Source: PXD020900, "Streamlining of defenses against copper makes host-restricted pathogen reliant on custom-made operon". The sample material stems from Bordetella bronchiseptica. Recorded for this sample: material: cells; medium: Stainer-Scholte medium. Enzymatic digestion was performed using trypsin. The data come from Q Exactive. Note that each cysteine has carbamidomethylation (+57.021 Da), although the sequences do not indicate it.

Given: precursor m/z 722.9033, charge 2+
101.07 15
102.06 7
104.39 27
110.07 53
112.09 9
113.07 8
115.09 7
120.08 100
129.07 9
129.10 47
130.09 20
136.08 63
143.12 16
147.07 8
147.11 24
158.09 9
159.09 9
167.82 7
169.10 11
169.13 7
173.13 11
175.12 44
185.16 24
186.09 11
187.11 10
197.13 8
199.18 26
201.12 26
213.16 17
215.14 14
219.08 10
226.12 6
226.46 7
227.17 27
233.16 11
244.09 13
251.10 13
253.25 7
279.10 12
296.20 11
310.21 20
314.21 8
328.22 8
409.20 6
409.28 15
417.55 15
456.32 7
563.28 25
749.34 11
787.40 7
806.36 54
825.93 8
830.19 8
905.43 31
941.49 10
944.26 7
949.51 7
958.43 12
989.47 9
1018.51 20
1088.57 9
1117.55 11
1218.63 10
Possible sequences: {"ILTVLVGADSEATR": "secure, 99%"}
Taxon: Bordetella bronchiseptica
Order taken from the database: A8-D9, S10-T13
Fragment annotation: 806.36 = y(8), 175.12 = y(1), 905.43 = y(9), 227.17 = b(2), 199.18 = a(2), 563.28 = y(5), 1018.51 = y(10), 310.21 = b(3)-18, 409.28 = b(4)-18, 244.09 = internal GAD, 749.34 = y(7), 296.20 = internal LTV-18, 1218.63 = y(12), 158.09 = y(1)-17, 112.09 = R-17 immonium, 328.22 = b(3), 314.21 = internal LTV, 102.06 = E immonium